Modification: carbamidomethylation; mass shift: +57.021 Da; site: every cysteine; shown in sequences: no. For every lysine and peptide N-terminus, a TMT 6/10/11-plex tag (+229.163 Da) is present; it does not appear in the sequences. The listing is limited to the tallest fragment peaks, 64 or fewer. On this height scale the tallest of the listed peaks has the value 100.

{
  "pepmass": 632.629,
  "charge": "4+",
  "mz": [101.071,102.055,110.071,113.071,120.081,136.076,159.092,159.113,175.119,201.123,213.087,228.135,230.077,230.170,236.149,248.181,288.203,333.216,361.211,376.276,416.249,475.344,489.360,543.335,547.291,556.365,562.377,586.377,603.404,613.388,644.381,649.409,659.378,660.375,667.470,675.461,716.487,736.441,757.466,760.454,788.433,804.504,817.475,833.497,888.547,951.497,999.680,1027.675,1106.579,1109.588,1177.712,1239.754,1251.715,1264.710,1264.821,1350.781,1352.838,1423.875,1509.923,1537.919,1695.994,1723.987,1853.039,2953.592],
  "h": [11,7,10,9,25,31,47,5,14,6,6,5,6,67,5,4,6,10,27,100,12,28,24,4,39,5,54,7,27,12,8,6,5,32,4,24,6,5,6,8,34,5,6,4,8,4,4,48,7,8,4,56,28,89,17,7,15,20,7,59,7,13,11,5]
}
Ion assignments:
376.276	y1+ +K
475.344	y2+ +V
562.377	y3+ +S
675.461	y4+ +L
804.504	y5+ +E
361.211	b1+ +M
1027.675	b5+
1239.754	b7+ +PD
1352.838	b8+ +I
1423.875	b9+ +A
1537.919	b10+ +N
1723.987	b11+ +W
1853.039	b12+ +E
760.454	b10-H2O++
333.216	a1+
999.680	a5+
1509.923	a10+
1695.994	a11+
201.123	internal LS
213.087	internal PD
667.470	internal PVIK
102.055	imm E
159.092	imm W
230.170	cleaved tag
Best candidate: MPVIKPDIANWELSVK
Probability: 99%
Bonds covered: 11 of 15 | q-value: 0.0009 | Organism: Homo sapiens | Neutral mass: 2526.487 Da | Residues the ladder does not order: P2-K5, P6-D7

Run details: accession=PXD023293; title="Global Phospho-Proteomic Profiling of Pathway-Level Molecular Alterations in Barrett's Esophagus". Sample origin: Homo sapiens. Experimental condition: material: esophageal biopsy; multiplexed: Barrett's esophagus, paired adjacent normal and non-Barrett's control biopsies. Enzymatic digestion was performed using trypsin. The data come from Q Exactive HF-X. Fragment m/z values are singly charged equivalents where a charge could be assigned, and as recorded otherwise.